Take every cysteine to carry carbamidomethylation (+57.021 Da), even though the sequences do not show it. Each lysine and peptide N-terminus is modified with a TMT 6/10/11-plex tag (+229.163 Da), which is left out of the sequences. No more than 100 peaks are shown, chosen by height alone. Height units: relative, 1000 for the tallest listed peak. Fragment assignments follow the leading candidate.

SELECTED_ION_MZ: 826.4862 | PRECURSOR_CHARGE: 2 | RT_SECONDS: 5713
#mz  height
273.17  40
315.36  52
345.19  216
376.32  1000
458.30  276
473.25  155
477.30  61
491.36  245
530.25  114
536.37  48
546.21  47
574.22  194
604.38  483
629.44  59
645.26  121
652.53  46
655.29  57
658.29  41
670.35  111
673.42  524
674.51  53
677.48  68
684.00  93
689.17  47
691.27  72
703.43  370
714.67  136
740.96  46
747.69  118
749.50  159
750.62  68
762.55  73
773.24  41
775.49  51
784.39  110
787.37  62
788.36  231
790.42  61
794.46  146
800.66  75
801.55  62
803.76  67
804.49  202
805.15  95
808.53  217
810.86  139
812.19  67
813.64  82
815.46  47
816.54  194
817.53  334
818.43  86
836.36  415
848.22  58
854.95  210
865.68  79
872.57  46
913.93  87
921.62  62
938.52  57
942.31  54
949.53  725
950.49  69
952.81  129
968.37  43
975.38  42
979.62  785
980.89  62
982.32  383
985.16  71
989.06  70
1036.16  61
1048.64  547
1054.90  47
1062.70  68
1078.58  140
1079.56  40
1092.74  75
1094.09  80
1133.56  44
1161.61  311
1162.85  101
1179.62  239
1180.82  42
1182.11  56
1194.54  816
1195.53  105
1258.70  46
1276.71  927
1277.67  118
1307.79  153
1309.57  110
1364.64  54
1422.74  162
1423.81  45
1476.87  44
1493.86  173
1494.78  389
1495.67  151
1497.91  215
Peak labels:
- b1, 345.19
- y1, 376.32
- b2, 473.25
- y2, 491.36
- a3, 546.21
- b3, 574.22
- y3, 604.38
- b4-H2O, 655.29
- b4, 673.42
- b4 iso1, 674.51
- y4, 703.43
- y5, 816.54
- precursor-H2O²⁺, 817.53
- b5, 836.36
- a6, 921.62
- b6, 949.53
- b6 iso1, 950.49
- y6, 979.62
- b7, 1048.64
- y7, 1078.58
- y7 iso1, 1079.56
- b8, 1161.61
- y8, 1179.62
- y8 iso1, 1180.82
- b9-H2O, 1258.70
- b9, 1276.71
- b9 iso1, 1277.67
- y9, 1307.79
Peptide matches:
1. DQTVYIVLDK: 0.99
Modifications: only the fixed ones
Chemical formula: C70[13C]8H128N14[15N]2O22
Calculated mass: 1650.9598 Da
Mass error: -1.2 ppm
Matched intensity: 52%
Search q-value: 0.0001
Organism: Homo sapiens
Order not fixed by the main ion series: none

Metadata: The sample material stems from Homo sapiens. The sample: fraction: 5. Protease for the digest: trypsin. Spectra were recorded on Orbitrap Fusion Lumos using CID fragmentation. MS2 resolution: low (0.5 m/z tolerance).